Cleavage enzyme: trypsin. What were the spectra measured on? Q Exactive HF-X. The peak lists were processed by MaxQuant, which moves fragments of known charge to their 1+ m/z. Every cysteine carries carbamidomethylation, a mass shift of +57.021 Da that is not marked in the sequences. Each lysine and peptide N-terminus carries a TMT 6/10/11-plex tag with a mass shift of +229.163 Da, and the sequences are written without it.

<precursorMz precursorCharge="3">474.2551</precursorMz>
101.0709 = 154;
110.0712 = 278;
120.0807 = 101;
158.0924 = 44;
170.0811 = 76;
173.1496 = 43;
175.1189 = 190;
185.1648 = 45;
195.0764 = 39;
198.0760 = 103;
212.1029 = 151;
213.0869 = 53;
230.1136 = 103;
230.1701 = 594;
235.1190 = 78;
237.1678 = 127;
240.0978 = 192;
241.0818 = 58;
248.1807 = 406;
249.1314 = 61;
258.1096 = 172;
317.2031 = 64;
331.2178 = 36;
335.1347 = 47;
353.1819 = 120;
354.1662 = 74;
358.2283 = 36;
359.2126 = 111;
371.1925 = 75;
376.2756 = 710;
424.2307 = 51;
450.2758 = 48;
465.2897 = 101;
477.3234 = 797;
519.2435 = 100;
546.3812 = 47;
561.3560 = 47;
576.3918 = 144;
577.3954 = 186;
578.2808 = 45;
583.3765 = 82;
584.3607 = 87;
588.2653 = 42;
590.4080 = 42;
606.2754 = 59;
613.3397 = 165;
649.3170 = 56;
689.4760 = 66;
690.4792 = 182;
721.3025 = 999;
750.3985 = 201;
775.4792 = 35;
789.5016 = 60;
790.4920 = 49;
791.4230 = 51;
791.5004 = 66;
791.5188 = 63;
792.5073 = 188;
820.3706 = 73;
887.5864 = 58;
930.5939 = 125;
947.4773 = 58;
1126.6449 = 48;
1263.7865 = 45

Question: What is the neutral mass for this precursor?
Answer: (m/z − 1.00728) × 3 = 1419.743 Da.

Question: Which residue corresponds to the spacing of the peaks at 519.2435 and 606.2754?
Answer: The gap is 87.0319, which matches serine (S), residue mass 87.0320.

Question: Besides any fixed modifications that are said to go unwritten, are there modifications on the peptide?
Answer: None to report.

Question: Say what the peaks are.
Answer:
101.0709: Imm-Q
230.1701: intact tag
237.1678: y2++
331.2178: a1
359.2126: b1
376.2756: y1
519.2435: b2
578.2808: a3
583.3765: y3-H2O
584.3607: y3-NH3
588.2653: b3-H2O
606.2754: b3
721.3025: b4
820.3706: b5

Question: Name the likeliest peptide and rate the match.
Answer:
  ECSDVQPK | 0.99

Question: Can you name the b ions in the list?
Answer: b1, b2, b3, b4 and b5.